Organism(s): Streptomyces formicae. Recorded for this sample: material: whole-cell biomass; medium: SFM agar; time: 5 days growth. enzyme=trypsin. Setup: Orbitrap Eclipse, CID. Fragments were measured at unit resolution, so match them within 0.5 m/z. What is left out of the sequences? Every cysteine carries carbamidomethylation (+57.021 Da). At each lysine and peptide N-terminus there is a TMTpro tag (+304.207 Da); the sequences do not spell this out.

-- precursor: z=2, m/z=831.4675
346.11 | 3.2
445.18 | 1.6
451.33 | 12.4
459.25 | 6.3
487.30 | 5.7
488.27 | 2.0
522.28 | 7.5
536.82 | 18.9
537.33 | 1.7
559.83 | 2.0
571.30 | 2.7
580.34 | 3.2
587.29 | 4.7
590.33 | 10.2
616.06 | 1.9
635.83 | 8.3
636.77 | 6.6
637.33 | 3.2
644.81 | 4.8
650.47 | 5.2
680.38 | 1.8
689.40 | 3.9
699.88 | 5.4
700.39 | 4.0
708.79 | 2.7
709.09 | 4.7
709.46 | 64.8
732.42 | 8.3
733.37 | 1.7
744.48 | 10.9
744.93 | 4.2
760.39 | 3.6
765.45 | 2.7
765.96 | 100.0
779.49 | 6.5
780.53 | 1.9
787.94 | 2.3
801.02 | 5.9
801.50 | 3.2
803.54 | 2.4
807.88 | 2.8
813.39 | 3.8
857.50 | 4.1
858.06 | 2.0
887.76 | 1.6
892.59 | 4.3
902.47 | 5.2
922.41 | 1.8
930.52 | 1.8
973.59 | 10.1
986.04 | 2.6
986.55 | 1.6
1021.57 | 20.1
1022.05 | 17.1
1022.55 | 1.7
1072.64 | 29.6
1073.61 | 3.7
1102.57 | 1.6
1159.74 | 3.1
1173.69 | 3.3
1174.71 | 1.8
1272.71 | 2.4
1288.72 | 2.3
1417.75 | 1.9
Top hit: GIDAAVAAVSEELL [fairly high]
Elemental formula: C67[13C]7H125N15[15N]2O25
Calculated mass: 1660.9208 Da
Explained intensity: 17%
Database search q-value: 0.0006
Protein match: Chaperonin GroEL (groEL, A0A291QDT9)
Location: 118-131
Species: Streptomyces formicae
Precursor neutral mass: 1660.920 Da
Specificity: one end was not made by the enzyme
Order taken from the database: G1-A5, V6-A7, V9-S10
Peak identities: {"689.40": "y(6)", "760.39": "y(7)", "732.42": "b(5)", "902.47": "b(7)", "973.59": "b(8)", "1159.74": "b(10)", "1288.72": "b(11)", "1417.75": "b(12)", "803.54": "a(6)", "590.33": "y(5) or b(3)", "1072.64": "y(11) or b(9)", "733.37": "b(5) isotope"}